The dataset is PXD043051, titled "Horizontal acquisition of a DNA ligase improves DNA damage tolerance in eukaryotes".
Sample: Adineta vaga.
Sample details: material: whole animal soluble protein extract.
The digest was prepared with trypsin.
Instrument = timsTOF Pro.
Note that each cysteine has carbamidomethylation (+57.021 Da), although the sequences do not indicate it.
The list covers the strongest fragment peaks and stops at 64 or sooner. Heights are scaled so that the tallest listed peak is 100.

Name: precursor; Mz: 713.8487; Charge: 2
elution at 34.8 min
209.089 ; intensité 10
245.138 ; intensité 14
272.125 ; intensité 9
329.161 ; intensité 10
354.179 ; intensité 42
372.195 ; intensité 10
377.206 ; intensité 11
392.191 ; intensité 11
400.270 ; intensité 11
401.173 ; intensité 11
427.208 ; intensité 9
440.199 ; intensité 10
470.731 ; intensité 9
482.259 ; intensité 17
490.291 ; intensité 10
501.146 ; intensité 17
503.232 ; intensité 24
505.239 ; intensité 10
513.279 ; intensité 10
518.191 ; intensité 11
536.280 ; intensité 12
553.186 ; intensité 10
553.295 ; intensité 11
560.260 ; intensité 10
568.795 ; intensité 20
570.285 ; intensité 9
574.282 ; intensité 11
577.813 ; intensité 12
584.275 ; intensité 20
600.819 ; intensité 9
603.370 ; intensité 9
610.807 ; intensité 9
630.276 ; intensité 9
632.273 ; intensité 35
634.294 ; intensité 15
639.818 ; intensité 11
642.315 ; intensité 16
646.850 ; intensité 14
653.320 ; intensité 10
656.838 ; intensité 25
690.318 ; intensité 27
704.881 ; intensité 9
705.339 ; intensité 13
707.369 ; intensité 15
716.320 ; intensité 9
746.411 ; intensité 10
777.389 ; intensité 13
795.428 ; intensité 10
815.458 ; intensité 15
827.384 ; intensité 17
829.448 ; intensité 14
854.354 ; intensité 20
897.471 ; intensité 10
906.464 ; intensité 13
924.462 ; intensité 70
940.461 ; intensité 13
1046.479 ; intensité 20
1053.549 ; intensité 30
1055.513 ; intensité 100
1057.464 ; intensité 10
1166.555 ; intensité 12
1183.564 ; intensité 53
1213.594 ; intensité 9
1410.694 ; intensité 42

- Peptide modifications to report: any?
  No modification to report.

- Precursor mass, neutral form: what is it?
  The calculation (m/z − 1.00728) × 2 returns 1425.683 Da.

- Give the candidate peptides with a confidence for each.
  DKQMEELATYAK
Est. probability: 99%

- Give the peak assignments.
  482.26: y4
553.30: y5 +A
795.43: y7 +EL
924.46: y8 +E
1055.51: y9 +M
1183.56: y10 +Q
372.20: b3 +DKQ
503.23: b4 +M
632.27: b5 +E
1046.48: b9
536.28: y5-NH3
906.46: y8-H2O
1166.56: y10-NH3
354.18: b3-H2O
705.34: precursor-NH3(2+)
518.19: QMEE internal

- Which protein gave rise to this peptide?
  Protein unc-45 homolog B (EDS130_LOCUS1315, A0A814CMV4, Adineta ricciae), residues 603 to 614; the same sequence is also encoded elsewhere (other genes: 1).

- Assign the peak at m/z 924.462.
  m/z: 924.462 | Ion: y8 | Description: the last 8 residues (EELATYAK), charge 1+